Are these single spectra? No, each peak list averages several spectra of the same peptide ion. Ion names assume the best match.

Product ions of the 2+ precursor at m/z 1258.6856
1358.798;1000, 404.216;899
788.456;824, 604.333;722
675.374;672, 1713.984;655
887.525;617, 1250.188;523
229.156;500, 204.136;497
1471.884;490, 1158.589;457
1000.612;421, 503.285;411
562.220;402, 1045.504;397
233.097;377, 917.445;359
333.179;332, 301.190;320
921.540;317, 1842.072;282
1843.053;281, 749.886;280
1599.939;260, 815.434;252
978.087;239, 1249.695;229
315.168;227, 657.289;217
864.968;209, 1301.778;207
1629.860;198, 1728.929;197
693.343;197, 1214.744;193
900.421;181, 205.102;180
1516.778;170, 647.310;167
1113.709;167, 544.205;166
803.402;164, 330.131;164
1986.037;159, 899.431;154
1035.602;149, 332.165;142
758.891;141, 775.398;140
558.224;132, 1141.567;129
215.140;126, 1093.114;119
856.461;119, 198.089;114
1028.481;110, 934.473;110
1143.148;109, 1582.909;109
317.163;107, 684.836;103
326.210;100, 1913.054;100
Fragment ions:
204.136: y2 +GK
333.179: y3 +E
404.216: y4 +A
503.285: y5 +V
604.333: y6 +T
675.374: y7 +A
788.456: y8 +L
887.525: y9 +V
1000.612: y10 +I
1214.744: y12 +TI
1301.778: y13 +S
1358.798: y14 +G
1471.884: y15 +L
1599.939: y16 +Q
1713.984: y17 +N
978.087: y19 2+ +LK
1035.602: y20 2+ +D
1093.114: y21 2+ +D
233.097: b2 +TM
332.165: b3 +V
562.220: b5 +DD
803.402: b7 +LK
917.445: b8 +N
1045.504: b9 +Q
1158.589: b10 +L
1516.778: b14
758.891: b14 2+
1629.860: b15 +I
815.434: b15 2+
1728.929: b16 +V
864.968: b16 2+
1913.054: b18 +LA
315.168: y3-H2O
1582.909: y16-NH3
544.205: b5-H2O
657.289: b6-H2O
899.431: b8-H2O
900.421: b8-NH3
1028.481: b9-NH3
1141.567: b10-NH3
693.343: b13-H2O 2+
749.886: b14-H2O 2+
856.461: b16-NH3 2+
205.102: a2
775.398: a7
1249.695: parent-H2O 2+
1250.188: parent-NH3 2+
215.140: internal-TI
330.131: internal-VDD
Top candidate: TMVDDLKNQLGSTIIVLATVAEGK (0.99)
Intensity explained: 84%; Cleavages seen: 19 of 23; Residues whose order the peaks leave open: T1-M2, L6-K7, T13-I14, G23-K24

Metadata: Sample source (organism): Escherichia coli. The technique used to fragment the peptides was HCD.